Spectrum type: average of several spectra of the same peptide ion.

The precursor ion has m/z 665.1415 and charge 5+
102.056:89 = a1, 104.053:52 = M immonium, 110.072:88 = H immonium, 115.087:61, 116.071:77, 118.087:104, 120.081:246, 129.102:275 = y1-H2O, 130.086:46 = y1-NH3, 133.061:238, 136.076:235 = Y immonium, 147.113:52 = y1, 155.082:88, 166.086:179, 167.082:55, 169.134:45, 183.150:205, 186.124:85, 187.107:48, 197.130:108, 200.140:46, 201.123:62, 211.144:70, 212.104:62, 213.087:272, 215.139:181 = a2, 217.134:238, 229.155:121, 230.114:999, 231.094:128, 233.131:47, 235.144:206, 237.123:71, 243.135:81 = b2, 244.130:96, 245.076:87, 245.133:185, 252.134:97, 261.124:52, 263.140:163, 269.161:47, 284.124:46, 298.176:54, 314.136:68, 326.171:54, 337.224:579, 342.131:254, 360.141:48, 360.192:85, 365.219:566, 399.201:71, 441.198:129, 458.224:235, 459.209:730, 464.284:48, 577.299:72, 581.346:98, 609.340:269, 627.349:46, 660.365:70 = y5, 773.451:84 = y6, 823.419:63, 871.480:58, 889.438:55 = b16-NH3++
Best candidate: ELLTQMGHLYGHVADELAN[Deamidated]PSSAILDIERK (weak)

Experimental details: Source species: Escherichia coli. Tandem mass spectra were obtained by HCD.